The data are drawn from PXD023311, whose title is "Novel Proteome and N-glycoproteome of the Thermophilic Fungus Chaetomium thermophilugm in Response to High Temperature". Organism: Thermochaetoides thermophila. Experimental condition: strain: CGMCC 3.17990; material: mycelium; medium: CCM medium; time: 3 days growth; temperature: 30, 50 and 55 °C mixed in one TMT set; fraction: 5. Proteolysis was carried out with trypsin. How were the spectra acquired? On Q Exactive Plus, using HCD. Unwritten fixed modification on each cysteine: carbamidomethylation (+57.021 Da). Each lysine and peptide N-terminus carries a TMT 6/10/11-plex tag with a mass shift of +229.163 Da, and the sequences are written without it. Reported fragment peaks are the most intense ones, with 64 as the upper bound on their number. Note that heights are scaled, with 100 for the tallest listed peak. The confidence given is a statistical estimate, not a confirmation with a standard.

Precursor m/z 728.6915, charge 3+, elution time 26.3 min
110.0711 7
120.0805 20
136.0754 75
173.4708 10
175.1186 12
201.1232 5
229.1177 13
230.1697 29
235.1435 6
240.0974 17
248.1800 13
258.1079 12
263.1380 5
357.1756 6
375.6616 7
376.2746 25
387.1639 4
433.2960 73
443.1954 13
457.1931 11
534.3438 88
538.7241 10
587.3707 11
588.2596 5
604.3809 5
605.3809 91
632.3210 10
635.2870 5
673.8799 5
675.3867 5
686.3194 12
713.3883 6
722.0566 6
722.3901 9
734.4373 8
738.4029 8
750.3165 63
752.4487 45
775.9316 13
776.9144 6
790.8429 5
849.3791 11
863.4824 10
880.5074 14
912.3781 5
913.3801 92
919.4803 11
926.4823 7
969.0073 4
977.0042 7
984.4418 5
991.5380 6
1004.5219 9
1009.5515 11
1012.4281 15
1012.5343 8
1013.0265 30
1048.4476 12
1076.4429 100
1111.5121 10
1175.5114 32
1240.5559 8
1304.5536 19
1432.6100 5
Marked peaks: 376.2746 y1, 433.2960 y2, 534.3438 y3, 605.3809 y4, 752.4487 y5, 880.5074 y6, 1009.5515 y7, 635.2870 b3, 750.3165 b4, 913.3801 b5, 1076.4429 b6, 1175.5114 b7, 1304.5536 b8, 1432.6100 b9, 587.3707 y4-18, 734.4373 y5-18, 863.4824 y6-17, 991.5380 y7-18, 686.3194 b4-64, 849.3791 b5-64, 1111.5121 b7-64, 1240.5559 b8-64, 1048.4476 a6, 201.1232 internal-VE-28, 229.1177 internal-VE, 235.1435 internal-YV-28, 240.0974 internal-EQ-18, 258.1079 internal-EQ, 263.1380 internal-YV, 357.1756 internal-VEQ, 120.0805 imm. F, 136.0754 imm. Y, 230.1697 cleaved tag
Peptide: EEM[+15.9949]DYYVEQFATGK (very high)
PTMs: oxidation on M3
Calculated monoisotopic mass: 2183.0498 Da
Mass error: +1.3 ppm